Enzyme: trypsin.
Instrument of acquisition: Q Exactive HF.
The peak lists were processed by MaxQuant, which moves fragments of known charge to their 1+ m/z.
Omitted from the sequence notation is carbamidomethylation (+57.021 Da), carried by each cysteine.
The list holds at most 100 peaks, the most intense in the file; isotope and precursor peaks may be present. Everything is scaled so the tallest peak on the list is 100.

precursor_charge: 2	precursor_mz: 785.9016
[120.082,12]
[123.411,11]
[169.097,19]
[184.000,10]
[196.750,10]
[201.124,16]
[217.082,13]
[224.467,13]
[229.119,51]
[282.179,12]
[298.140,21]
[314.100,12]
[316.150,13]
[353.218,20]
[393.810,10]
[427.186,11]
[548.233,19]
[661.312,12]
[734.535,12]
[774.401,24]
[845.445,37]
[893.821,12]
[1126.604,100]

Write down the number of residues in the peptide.
Peptide length = 15 residues.

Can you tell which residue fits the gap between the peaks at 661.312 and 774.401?
Gap: 113.089 | Match: leucine or isoleucine (L/I) | Residue mass: 113.084

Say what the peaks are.
y5: 548.233
y6 +L: 661.312
y7 +L: 774.401
y8 +A: 845.445
y11 +PAL: 1126.604
b2 +LD: 229.119
b3 +S: 316.150
b3-H2O: 298.140
b4-H2O: 427.186
a2: 201.124
int PA: 169.097
int SE: 217.082
int PAL: 282.179
int PALA: 353.218

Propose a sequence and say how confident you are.
LDSEPALALLGDNDK 99%